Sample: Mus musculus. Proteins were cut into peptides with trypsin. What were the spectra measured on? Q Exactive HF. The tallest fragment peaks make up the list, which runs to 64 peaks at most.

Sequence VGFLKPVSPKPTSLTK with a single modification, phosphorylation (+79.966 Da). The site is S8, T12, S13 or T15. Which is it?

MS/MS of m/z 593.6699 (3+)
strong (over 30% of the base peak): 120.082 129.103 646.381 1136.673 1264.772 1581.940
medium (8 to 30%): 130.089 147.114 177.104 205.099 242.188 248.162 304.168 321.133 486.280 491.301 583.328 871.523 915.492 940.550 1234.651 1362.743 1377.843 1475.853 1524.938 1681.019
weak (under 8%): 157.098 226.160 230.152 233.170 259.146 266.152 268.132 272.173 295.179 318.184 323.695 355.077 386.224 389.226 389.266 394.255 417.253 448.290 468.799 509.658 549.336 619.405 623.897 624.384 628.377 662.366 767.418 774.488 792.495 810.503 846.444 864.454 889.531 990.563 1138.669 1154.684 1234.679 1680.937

Modification site S8, peptide VGFLKPVS(ph)PKPTSLTK. S8, not T12, is consistent with y6 at 646.381, y7 at 774.488 and y8 at 871.523. The fragment evidence, y6 at 646.381, y7 at 774.488 and y8 at 871.523, agrees with S8 but not with S13. What is seen for y2 at 248.162, y6 at 646.381 and y8 at 871.523 fits S8 and does not fit T15.

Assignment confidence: very high
Ion assignments:
mz,ion
1136.673,y11-H3PO4
129.103,a2
646.381,y6
120.082,imm F
1581.940,y15-H3PO4
1264.772,y12-H3PO4
1234.651,y11
304.168,b3
1524.938,y14-H3PO4
1362.743,y12
940.550,y9-H3PO4
871.523,y8
147.114,y1
248.162,y2
177.104,internal GF-CO
1377.843,y13-H3PO4
242.188,internal LK
130.089,y1-NH3
205.099,internal GF
1475.853,y13
157.098,b2
624.384,b6-H2O
628.377,y6-H2O
318.184,internal GFL
810.503,b8-H3PO4
774.488,y7
323.695,y6^2
417.253,b4
230.152,y2-H2O
549.336,y5